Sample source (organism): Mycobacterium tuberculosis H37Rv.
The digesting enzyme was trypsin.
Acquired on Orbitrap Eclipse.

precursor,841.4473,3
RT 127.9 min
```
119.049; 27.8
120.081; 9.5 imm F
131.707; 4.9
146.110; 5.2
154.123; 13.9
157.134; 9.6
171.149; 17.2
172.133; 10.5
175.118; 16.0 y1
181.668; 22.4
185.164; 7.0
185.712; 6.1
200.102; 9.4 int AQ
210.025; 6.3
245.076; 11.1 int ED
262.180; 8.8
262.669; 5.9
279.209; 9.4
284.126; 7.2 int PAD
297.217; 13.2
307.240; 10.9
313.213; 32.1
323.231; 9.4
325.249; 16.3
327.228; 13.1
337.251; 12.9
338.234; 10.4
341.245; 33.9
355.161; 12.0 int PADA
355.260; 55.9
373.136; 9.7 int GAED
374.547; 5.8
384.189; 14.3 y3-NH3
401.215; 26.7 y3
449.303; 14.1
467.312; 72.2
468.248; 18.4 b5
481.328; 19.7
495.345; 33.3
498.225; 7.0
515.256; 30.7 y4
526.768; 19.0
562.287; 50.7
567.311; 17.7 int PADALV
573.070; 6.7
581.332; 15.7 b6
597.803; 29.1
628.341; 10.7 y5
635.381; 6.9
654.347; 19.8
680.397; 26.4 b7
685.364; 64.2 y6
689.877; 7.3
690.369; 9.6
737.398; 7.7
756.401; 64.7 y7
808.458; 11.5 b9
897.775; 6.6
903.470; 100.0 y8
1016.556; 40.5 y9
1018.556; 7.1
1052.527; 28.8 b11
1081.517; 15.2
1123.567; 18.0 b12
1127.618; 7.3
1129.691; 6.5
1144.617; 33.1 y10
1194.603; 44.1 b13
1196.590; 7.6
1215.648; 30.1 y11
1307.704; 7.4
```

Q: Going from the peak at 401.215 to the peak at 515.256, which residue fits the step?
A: The interval measures 114.041 and matches asparagine (N), residue mass 114.043.

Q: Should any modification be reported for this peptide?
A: No modifications to list.

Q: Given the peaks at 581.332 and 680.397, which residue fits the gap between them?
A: Spacing 99.065 -> valine (V), residue mass 99.068.

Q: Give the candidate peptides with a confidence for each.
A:
1. LPADALVGAEDAAIAQLFAGLNPER (confident, 98%)

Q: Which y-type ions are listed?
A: y1, y3, y4, y5, y6, y7, y8, y9, y10 and y11.

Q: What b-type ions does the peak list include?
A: b5, b6, b7, b9, b11, b12 and b13.